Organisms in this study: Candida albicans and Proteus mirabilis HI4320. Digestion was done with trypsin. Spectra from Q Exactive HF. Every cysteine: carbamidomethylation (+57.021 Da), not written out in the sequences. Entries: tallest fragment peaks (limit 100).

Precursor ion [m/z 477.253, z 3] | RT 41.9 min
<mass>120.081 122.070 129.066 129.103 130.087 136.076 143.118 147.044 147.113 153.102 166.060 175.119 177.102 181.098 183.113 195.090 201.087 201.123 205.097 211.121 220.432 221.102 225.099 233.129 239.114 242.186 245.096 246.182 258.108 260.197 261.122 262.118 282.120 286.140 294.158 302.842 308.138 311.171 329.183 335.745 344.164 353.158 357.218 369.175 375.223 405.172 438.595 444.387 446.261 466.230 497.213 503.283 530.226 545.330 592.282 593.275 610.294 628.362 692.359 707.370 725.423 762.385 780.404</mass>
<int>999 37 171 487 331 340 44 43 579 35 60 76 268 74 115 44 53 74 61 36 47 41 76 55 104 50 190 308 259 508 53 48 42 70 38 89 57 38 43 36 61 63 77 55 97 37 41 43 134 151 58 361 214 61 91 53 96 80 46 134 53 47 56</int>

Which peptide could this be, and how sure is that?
{"LNTHSGIGFGAEVK": "confident"}

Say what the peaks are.
ion	m/z
imm(F)	120.08
internal-GA	129.07
y1-18	129.10
y1-17	130.09
y1	147.11
internal-GF-28	177.10
internal-AE	201.09
internal-GF	205.10
internal-TH-18	221.10
internal-HS	225.10
internal-TH	239.11
y2	246.18
internal-GAE	258.11
internal-GFG	262.12
internal-HSG	282.12
b3-18	311.17
b3	329.18
internal-NTH	353.16
y3-18	357.22
y3	375.22
y4	446.26
y5	503.28
b6-18	592.28
b6-17	593.28
b6	610.29
y7	707.37
b8-18	762.39
b8	780.40

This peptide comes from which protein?
ATP-dependent Clp protease ATP-binding subunit ClpX (clpX, B4EU54, Proteus mirabilis), residues 262 to 275.

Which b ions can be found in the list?
b3, b6 and b8.